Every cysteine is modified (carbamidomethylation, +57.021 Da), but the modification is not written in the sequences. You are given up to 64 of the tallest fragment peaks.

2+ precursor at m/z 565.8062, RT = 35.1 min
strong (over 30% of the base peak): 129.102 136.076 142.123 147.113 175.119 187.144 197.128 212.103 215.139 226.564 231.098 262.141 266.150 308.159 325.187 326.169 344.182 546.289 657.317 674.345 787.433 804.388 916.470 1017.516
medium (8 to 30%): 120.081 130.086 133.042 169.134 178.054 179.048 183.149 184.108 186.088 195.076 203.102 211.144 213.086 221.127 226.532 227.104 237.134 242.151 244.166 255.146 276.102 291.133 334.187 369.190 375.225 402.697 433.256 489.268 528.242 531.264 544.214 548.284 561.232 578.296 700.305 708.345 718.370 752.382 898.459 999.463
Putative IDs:
1) ITELQGNLDK - 99%
Share of listed intensity explained: 51%
Backbone bonds with an ion: 9 of 9
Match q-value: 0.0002
Protein match: SLH domain-containing protein (CBS1_02140, A0ABX5QQK4)
Protein's organism: Fervidobacterium changbaicum
Measured neutral mass: 1129.598 Da
Assigned peaks:
* 187.144 = a2
* 916.470 = y8
* 1017.516 = y9
* 546.289 = y5
* 787.433 = y7
* 197.128 = b2-H2O
* 215.139 = b2
* 129.102 = y1-H2O
* 674.345 = y6
* 326.169 = b3-H2O
* 657.317 = y6-NH3
* 147.113 = y1
* 231.098 = int(TE)
* 344.182 = b3
* 262.141 = y2
* 898.459 = y8-H2O
* 375.225 = y3
* 203.102 = int(TE-CO)
* 213.086 = int(TE-H2O)
* 242.151 = int(LQ)
* 130.086 = y1-NH3
* 489.268 = y4
* 186.088 = int(QG)

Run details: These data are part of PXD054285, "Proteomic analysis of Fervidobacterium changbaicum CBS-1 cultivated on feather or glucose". Organism(s): Fervidobacterium changbaicum. Recorded for this sample: strain: CBS-1; genome: CP026721. Digestion was done with trypsin. Acquisition was done on Orbitrap Exploris 480.